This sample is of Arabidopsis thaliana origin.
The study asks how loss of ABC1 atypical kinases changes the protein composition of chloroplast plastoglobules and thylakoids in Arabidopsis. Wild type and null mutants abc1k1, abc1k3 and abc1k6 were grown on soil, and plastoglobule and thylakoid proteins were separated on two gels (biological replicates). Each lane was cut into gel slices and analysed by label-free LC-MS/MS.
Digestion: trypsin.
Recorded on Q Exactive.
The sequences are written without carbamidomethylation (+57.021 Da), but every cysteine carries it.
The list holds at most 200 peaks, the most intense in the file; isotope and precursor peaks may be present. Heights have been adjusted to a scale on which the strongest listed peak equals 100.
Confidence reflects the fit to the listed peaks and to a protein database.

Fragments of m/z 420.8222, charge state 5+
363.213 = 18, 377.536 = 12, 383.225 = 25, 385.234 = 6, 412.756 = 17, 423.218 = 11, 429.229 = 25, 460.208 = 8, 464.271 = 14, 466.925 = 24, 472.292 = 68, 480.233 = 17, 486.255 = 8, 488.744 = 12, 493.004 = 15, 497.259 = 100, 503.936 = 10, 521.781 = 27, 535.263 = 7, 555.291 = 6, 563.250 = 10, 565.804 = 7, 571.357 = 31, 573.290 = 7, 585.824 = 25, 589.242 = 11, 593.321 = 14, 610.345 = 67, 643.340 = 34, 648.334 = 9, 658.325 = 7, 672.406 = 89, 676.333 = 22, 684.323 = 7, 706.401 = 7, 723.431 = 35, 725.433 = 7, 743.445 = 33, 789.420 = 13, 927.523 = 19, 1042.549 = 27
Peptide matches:
1. LKEDSEIDKDGFLINHAR 99%
Modifications: none; Molecular formula: C91H146N26O31; Calculated monoisotopic mass: 2099.0647 Da; Cleavages seen: 10 of 17
Peak annotations:
497.259 y_4
610.345 y_5
723.431 y_6
643.340 y_11^2
521.781 y_9^2
1042.549 y_9
585.824 y_10^2
429.229 y_11^3
466.925 y_12^3
927.523 y_8
480.233 y_4-17
593.321 y_5-17
486.255 b_4
460.208 internal KEDS
573.290 b_5
706.401 y_6-17
684.323 b_6-18